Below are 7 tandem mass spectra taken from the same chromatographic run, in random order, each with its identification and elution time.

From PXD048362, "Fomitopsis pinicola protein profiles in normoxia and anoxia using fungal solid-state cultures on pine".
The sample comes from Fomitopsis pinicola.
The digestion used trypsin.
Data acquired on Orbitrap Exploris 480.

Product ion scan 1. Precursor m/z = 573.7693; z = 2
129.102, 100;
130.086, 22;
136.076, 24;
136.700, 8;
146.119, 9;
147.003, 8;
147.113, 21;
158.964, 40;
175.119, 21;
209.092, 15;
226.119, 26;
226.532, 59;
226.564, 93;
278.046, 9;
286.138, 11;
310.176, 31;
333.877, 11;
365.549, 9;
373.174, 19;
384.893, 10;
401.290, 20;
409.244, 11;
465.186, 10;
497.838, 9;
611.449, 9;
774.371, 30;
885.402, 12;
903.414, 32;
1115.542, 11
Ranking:
1) DKEYSDVYK (high, 99%)
Peak annotations: 129.10 y1-H2O; 130.09 y1-NH3; 136.08 imm(Y); 147.11 y1; 226.12 b2-H2O; 310.18 y2; 373.17 b3; 409.24 y3; 774.37 y6; 885.40 y7-H2O; 903.41 y7
Retention time: 18.2 min

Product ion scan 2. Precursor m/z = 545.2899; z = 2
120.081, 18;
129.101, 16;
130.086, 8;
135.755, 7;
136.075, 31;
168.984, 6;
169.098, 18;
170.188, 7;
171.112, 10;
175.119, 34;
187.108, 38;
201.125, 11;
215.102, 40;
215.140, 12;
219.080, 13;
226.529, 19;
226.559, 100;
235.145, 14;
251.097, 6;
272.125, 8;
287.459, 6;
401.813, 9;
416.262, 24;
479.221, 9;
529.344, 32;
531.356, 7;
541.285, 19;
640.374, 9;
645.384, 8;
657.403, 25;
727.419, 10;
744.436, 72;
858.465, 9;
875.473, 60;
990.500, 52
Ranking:
1) VDMSQIQLR (high, 99%)
Peak annotations: 175.12 y1; 187.11 a2; 215.10 b2; 219.08 internal-MS; 416.26 y3; 529.34 y4; 640.37 y5-NH3; 657.40 y5; 744.44 y6; 875.47 y7; 990.50 y8
Retention time: 51.2 min

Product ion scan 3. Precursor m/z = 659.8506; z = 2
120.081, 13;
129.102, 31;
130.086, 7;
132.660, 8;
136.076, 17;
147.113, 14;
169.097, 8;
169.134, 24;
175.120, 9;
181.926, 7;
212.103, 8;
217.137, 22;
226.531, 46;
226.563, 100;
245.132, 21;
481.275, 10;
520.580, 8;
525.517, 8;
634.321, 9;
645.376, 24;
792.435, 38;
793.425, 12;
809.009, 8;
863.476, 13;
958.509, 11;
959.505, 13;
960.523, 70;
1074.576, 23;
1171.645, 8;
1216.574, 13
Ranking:
1) IMNPAFSAAQLR (high, 99%)
Peak annotations: 120.08 imm(F); 175.12 y1; 217.14 a2; 245.13 b2; 645.38 y6; 792.44 y7; 863.48 y8; 960.52 y9; 1074.58 y10
Retention time: 57.8 min

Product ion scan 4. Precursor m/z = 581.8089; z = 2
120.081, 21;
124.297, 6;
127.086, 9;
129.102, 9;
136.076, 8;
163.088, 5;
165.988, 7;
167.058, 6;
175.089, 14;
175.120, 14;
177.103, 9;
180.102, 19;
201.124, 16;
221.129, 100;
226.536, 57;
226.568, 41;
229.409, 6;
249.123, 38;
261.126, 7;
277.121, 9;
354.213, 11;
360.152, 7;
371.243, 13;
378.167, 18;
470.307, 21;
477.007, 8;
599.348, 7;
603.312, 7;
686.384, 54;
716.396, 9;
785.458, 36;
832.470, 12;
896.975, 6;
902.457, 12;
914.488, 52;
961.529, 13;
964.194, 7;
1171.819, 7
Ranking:
1) TFEVSEVPVR (high, 99%)
Peak annotations: 120.08 imm(F); 175.12 y1; 221.13 a2; 249.12 b2; 277.12 internal-FE; 354.21 y3-NH3; 360.15 b3-H2O; 371.24 y3; 378.17 b3; 470.31 y4; 599.35 y5; 686.38 y6; 785.46 y7; 914.49 y8
Retention time: 49.6 min

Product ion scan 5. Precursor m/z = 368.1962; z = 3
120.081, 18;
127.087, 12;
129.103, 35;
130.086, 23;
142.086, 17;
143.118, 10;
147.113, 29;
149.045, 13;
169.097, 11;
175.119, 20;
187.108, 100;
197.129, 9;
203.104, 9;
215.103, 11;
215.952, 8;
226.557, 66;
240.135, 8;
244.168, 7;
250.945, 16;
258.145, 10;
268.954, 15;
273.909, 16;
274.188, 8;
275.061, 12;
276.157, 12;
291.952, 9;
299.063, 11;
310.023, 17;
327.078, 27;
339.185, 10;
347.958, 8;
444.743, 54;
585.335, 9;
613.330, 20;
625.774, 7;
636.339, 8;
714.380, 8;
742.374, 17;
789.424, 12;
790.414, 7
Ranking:
1) DVVDRLEEK (high, 99%)
Peak annotations: 129.10 y1-H2O; 130.09 y1-NH3; 147.11 y1; 187.11 a2; 203.10 y3 2+; 215.10 b2; 258.15 y2-H2O; 276.16 y2; 444.74 y7 2+; 789.42 y6
Retention time: 26.8 min

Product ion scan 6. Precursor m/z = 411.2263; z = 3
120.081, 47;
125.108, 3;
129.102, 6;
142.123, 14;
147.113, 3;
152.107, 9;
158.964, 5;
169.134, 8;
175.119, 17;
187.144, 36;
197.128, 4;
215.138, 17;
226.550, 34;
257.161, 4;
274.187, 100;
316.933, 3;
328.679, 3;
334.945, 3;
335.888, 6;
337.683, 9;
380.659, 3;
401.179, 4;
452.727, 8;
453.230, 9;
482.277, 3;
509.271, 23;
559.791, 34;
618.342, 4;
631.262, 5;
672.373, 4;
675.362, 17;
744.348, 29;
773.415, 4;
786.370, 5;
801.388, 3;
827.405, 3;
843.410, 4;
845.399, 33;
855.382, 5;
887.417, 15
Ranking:
1) LTITEERDVR (high, 99%)
Peak annotations: 175.12 y1; 187.14 a2; 197.13 b2-H2O; 215.14 b2; 257.16 y2-NH3; 274.19 y2; 328.68 y5-H2O 2+; 337.68 y5 2+; 401.18 internal-ERD; 452.73 y7 2+; 453.23 y7 2+ M+1; 509.27 y8 2+; 559.79 y9 2+; 786.37 y6-NH3; 887.42 y7-NH3
Retention time: 22.5 min

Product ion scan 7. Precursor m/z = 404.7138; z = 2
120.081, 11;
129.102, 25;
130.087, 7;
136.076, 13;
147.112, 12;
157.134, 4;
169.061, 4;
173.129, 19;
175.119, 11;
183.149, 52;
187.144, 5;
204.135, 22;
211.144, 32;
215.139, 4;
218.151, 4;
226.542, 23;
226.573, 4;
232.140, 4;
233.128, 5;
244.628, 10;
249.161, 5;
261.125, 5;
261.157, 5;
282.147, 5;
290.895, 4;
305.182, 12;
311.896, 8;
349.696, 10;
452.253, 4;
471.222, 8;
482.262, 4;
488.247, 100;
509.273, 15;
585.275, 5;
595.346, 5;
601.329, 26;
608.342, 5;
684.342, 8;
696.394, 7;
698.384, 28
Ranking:
1) EGLGFTGK (high, 99%)
Peak annotations: 120.08 imm(F); 129.10 y1-H2O; 130.09 y1-NH3; 147.11 y1; 169.06 b2-H2O; 204.14 y2; 282.15 b3-H2O; 305.18 y3; 452.25 y4; 509.27 y5
Retention time: 29.3 min